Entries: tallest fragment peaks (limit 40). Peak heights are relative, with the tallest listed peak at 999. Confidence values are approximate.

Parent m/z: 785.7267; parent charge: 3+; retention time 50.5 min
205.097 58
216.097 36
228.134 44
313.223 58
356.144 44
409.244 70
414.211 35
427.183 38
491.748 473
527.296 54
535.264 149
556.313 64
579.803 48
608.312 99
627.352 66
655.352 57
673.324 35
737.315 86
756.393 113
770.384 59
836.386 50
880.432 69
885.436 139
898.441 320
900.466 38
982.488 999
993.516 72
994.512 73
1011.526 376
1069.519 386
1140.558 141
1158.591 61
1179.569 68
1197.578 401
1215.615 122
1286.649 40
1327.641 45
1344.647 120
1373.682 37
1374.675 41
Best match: LGGLWQDGALFGASPEEAFYVK
Confidence in the match: near certain, 99%
Chemical formula: C111H159N25O32 | Calculated monoisotopic mass: 2354.1583 Da | Intensity explained: 93% | Protein match: Phage tail sheath protein (FEAC_28460, A0A0D8FR14) | Protein positions: 457-478 | Precursor neutral mass: 2354.158 Da
What each peak is: 205.097: internal-FG; 216.097: internal-GAS; 228.134: b3; 356.144: internal-PEE; 409.244: y3; 414.211: internal-GGLW; 427.183: internal-PEEA; 491.748: y8²⁺; 527.296: b5; 535.264: y9²⁺; 556.313: y4; 627.352: y5; 655.352: b6; 737.315: internal-PEEAFY; 756.393: y6; 770.384: b7; 880.432: b9-H2O; 885.436: y7; 898.441: b9; 982.488: y8; 993.516: b10-H2O; 994.512: b10-H2O isotope; 1011.526: b10; 1069.519: y9; 1140.558: y10; 1158.591: b11; 1179.569: y11-H2O; 1197.578: y11; 1215.615: b12; 1286.649: b13; 1344.647: y12; 1373.682: b14; 1374.675: b14 isotope

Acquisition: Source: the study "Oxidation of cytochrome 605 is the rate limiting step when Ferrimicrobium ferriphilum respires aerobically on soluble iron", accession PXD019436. The sample was taken from Ferrimicrobium acidiphilum DSM 19497. The sample: strain: DSM 19497; material: cells. Protein digestion was performed with trypsin. Acquired on Orbitrap Fusion with HCD.